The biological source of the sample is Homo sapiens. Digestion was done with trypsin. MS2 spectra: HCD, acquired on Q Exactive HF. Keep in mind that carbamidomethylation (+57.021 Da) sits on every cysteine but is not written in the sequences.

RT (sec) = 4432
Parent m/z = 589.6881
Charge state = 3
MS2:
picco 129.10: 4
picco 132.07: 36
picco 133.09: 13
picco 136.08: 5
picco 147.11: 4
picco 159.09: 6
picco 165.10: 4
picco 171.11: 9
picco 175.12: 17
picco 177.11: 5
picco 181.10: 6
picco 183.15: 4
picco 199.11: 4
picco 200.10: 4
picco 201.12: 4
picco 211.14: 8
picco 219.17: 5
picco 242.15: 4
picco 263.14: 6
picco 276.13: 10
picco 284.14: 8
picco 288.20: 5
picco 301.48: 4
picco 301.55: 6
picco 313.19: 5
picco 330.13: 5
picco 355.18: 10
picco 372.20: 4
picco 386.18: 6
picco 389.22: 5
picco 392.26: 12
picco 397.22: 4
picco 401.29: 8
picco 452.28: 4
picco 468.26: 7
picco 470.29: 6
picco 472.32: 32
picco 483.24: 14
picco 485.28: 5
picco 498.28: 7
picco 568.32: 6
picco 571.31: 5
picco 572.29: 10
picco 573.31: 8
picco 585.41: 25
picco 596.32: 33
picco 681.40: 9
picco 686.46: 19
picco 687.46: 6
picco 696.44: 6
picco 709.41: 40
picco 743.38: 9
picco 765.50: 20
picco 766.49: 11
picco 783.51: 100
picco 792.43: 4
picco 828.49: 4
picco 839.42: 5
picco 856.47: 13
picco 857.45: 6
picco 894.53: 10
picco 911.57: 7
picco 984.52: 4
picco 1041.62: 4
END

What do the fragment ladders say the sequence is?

The 3+ precursor ion, m/z 589.6881, has neutral mass 1766.042 Da.

y series, read from the C-terminus, starting from water plus a proton (19.018):
y1 175.12: +156.10 = R
y2 288.20: +113.08 = L/I
y3 401.29: +113.09 = L/I
y4 472.32: +71.03 = A
y5 585.41: +113.09 = L/I
y6 686.46: +101.05 = T
y7 783.51: +97.05 = P
y8 911.57: +128.06 = Q
Gap between the last y ion and the whole peptide (MH+): 855.48 = a gap (residues unknown)

From a start of one proton (1.007), the b ions read from the N-terminal end:
b2 211.14: +210.13 = a gap that may be L/I + P (this step gives no order)
b3 397.22: +186.08 = W
b4 468.26: +71.04 = A
b5 596.32: +128.06 = Q
b6 709.41: +113.09 = L/I
b7 856.47: +147.06 = F
b8 984.52: +128.05 = Q

Sequence with mass gaps: <210.13>WAQLFQPTLALLR. L stands for leucine or isoleucine, which have the same mass.

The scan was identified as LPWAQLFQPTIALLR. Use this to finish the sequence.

210.13: LP, 210.137 by calculation
Whole peptide: calculated 1766.024 Da, measured 1766.042.

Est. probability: 99%
Assigned peaks:
159.09 → Imm-W
171.11 → internal PT-CO
175.12 → y1
181.10 → internal PT-H2O
183.15 → a2
199.11 → internal PT
200.10 → internal AQ
211.14 → b2
242.15 → internal QL
276.13 → internal FQ
284.14 → internal PW
288.20 → y2
313.19 → internal AQL
355.18 → internal PWA
386.18 → internal WAQ
392.26 → y7(2+)
397.22 → b3
401.29 → y3
468.26 → b4
472.32 → y4
483.24 → internal PWAQ
585.41 → y5
596.32 → b5
686.46 → y6
709.41 → b6
765.50 → y7-H2O
766.49 → y7-NH3
783.51 → y7
856.47 → b7
894.53 → y8-NH3
911.57 → y8
984.52 → b8
1041.62 → y9-NH3